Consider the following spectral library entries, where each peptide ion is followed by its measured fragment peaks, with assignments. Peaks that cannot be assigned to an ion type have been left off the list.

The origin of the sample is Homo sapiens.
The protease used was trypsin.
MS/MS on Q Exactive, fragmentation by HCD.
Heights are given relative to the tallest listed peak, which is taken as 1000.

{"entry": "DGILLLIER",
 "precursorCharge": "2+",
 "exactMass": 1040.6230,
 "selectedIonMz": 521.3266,
 "peakList": [[84.045, 13, "immonium E-H2O"], [86.097, 1000, "immonium L/I"], [88.041, 16, "a1"], [173.058, 36, "b2"], [175.120, 111, "y1"], [199.184, 89, "IL-CO internal"], [227.179, 74, "IL internal"], [258.147, 117, "a3"], [286.143, 291, "b3"], [304.166, 38, "y2"], [381.219, 16, "b4-H2O"], [399.228, 76, "b4"], [417.248, 110, "y3"], [494.298, 14, "b5-H2O"], [512.315, 32, "b5"], [530.335, 276, "y4"], [625.398, 12, "b6"], [643.422, 379, "y5"], [756.506, 507, "y6"]]}
Estimated confidence: 0.99

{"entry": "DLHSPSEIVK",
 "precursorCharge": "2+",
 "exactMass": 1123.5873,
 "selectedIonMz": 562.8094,
 "peakList": [[84.046, 112, "immonium E-H2O"], [84.082, 343, "immonium K-NH3"], [86.098, 662, "immonium L/I"], [88.040, 190, "a1"], [101.108, 41, "immonium K"], [102.056, 138, "immonium E"], [110.073, 1000, "immonium H"], [129.104, 546, "y1-H2O"], [130.088, 373, "y1-NH3"], [147.115, 724, "y1"], [185.095, 42, "SP internal"], [201.126, 278, "a2"], [225.100, 238, "HS internal"], [246.185, 222, "y2"], [251.154, 85, "LH internal"], [314.138, 70, "PSE internal"], [338.189, 78, "a3"], [348.171, 146, "b3-H2O"], [359.270, 65, "y3"], [366.181, 426, "b3"], [427.226, 97, "PSEI internal"], [435.206, 43, "b4-H2O"], [439.746, 250, "y8-H2O++"], [448.751, 372, "y8++"], [453.216, 230, "b4"], [505.296, 43, "y9++"], [526.296, 40, "PSEIV internal"], [553.800, 84, "prec-H2O++"], [672.401, 291, "y6"], [748.335, 60, "b7-H2O"], [759.433, 365, "y7"], [766.349, 158, "b7"], [861.428, 46, "b8-H2O"], [879.439, 101, "b8"]]}
Estimated confidence: 0.99